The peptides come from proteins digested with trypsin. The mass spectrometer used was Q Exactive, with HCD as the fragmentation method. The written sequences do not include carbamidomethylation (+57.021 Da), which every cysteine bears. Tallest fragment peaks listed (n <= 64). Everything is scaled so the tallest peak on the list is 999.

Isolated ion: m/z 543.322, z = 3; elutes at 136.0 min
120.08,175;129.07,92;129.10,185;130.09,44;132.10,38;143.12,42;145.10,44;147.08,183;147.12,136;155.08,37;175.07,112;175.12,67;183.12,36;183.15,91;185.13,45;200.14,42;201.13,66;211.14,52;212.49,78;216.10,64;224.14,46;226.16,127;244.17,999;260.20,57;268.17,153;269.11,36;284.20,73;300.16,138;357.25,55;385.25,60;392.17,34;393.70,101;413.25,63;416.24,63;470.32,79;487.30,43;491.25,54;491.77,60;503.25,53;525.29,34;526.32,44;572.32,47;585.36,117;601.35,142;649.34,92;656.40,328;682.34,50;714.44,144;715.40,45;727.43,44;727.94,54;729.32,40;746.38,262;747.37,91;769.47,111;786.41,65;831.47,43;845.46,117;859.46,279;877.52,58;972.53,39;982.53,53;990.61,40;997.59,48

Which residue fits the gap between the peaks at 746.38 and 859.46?
The gap equals 113.08 and corresponds to leucine or isoleucine (L/I), which has a residue mass of 113.08.

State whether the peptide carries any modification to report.
No, none to report.

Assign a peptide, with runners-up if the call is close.
SSTNLKDILADLIPK (confidence 99%)

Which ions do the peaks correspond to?
y1-H2O+ 129.10 | y1-NH3+ 130.09 | a2+ 147.08 | y1+ 147.12 | b2+ 175.07 | internal IP-CO 183.15 | internal LA 185.13 | internal IP 211.14 | internal TN 216.10 | y2-H2O+ 226.16 | y2+ 244.17 | internal LAD 300.16 | y3+ 357.25 | y7++ 385.25 | y4+ 470.32 | b5+ 503.25 | y5+ 585.36 | y6+ 656.40 | y13++ 727.43 | b7+ 746.38 | y7+ 769.47 | a8+ 831.47 | b8+ 859.46 | b9+ 972.53 | y9+ 997.59